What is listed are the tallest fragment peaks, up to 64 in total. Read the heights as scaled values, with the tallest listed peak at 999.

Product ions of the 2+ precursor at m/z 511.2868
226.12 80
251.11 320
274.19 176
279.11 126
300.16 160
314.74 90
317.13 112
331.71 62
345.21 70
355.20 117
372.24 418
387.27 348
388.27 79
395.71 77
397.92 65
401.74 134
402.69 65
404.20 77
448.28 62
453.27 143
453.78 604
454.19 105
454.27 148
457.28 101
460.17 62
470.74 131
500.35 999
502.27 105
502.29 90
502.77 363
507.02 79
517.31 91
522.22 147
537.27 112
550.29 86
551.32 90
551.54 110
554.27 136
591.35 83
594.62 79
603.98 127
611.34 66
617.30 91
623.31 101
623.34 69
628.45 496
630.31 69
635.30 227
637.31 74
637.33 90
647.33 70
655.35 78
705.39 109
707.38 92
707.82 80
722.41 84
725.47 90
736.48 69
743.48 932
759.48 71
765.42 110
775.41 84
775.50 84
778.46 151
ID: DYDKLIVR
Match confidence: 0.99
Elemental formula: C46H76N12O14
Bonds covered: 6 of 7
Species: Bos taurus
Neutral mass: 1020.559 Da
Cleavage: one end was not made by the enzyme
Explained peaks:
ion	m/z
y2	274.19
y3	387.27
y4	500.35
y5	628.45
y6	743.48
y6^2	372.24
y7^2	453.78
b4	522.22
b5	635.30
y6-H2O	725.47
b5-H2O	617.30
a2	251.11
prec-H2O^2	502.29
prec-NH3^2	502.77

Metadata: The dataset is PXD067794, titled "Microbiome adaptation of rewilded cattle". The analysed material came from Bos taurus. Recorded for this sample: material: feces; setting: rewilded free-ranging herd, forest and coastal foraging; extract: microbial cell protein, in-gel tryptic digest. Digestion of the proteins employed trypsin. Source instrument: timsTOF Pro.